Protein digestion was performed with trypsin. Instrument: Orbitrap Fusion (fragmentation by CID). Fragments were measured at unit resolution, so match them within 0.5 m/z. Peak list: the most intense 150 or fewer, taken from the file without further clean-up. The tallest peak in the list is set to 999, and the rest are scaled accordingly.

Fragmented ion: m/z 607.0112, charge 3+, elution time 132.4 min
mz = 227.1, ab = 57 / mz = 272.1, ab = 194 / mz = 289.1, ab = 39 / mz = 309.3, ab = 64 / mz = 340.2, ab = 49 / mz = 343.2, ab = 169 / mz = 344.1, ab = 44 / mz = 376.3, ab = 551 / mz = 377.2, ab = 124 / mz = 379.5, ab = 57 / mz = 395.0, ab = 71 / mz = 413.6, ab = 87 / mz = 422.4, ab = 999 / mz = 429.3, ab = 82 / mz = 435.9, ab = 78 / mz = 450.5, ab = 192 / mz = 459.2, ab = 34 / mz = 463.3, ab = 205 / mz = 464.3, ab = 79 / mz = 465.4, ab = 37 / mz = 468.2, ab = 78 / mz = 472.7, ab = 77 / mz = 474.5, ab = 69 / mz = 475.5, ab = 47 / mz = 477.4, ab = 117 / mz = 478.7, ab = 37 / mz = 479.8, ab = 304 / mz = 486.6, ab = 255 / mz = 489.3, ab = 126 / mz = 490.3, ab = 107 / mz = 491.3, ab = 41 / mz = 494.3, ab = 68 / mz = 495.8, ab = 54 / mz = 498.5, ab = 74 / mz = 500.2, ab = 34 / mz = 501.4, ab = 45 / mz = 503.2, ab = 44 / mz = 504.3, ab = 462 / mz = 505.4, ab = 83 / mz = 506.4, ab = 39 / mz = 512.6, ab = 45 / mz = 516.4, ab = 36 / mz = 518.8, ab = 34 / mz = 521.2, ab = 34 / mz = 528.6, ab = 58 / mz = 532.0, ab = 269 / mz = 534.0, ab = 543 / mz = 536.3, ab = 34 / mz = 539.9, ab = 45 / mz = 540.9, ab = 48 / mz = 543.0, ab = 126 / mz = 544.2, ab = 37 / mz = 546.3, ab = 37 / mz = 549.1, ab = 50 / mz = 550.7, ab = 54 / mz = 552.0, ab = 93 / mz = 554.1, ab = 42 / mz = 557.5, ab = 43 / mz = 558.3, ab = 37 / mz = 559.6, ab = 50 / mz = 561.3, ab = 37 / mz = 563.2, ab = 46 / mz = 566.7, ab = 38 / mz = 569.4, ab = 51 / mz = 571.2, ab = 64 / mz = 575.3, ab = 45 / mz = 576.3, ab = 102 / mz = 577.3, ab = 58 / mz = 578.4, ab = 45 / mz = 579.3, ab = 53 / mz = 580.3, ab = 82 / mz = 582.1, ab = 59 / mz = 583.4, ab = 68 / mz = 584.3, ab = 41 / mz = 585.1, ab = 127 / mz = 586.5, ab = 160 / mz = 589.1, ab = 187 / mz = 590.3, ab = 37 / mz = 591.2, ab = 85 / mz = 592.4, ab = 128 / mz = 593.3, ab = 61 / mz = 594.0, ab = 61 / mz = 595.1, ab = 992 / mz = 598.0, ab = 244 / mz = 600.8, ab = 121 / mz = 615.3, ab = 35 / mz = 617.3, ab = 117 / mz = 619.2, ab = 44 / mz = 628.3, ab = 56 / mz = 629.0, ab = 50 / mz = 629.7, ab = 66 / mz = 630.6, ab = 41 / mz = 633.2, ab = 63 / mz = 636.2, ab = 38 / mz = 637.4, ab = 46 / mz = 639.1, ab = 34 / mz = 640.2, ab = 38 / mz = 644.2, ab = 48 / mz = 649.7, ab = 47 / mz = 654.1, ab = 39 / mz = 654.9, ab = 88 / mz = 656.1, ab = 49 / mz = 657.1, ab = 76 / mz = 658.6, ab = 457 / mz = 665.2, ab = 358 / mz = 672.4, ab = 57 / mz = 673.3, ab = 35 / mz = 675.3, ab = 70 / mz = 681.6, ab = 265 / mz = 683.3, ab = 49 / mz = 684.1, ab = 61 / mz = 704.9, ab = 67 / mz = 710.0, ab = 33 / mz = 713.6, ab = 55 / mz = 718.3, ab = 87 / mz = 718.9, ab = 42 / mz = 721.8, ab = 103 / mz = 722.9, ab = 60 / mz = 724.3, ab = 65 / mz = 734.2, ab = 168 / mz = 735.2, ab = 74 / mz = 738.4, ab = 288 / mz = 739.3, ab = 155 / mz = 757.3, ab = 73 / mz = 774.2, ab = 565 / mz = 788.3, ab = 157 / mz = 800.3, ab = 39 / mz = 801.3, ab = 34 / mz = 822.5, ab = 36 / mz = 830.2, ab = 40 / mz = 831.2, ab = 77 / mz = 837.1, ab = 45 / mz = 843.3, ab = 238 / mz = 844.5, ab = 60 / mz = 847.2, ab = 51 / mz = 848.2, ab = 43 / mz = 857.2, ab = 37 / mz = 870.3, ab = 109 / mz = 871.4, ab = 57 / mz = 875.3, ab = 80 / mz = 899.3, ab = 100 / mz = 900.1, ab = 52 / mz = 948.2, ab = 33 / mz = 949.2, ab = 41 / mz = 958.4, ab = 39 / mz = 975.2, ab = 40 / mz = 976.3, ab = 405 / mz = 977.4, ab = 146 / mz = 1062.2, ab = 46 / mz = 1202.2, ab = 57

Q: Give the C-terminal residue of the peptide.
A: Residue: lysine (K).

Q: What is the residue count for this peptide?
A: The peptide has 11 residues.

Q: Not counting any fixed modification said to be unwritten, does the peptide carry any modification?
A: Yes, the peptide bears a TMT 6/10/11-plex tag on the N-terminus, carbamidomethylation on C2 and a TMT 6/10/11-plex tag on K11.

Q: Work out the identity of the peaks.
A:
| m/z | ion |
|---|---|
| 376.3 | y(1) +K[+229.1629] |
| 504.3 | y(2) +Q |
| 617.3 | y(3) +I |
| 843.3 | y(5) +PE |
| 422.4 | y(5)^2 |
| 576.3 | b(2) +[+229.1629]-WC[+57.0215] |
| 675.3 | b(3) +V |
| 788.3 | b(4) +L |
| 875.3 | b(5) +S |
| 976.3 | b(6) +T |
| 658.6 | b(9)^2 +PEI |
| 429.3 | b(5)-H2O^2 |
| 479.8 | b(6)-H2O^2 |
| 377.2 | y(1) iso1 |
| 505.4 | y(2) iso1 |
| 844.5 | y(5) iso1 |
| 977.4 | b(6) iso1 |

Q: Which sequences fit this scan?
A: [+229.1629]-WC[+57.0215]VLSTPEIQK[+229.1629]
Conf.: very high, 99%

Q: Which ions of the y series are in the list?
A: y1, y2, y3 and y5.

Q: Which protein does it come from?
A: Melanotransferrin (MELTF, P08582), residues 368 to 378.

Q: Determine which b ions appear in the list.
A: b2, b3, b4, b5, b6 and b9.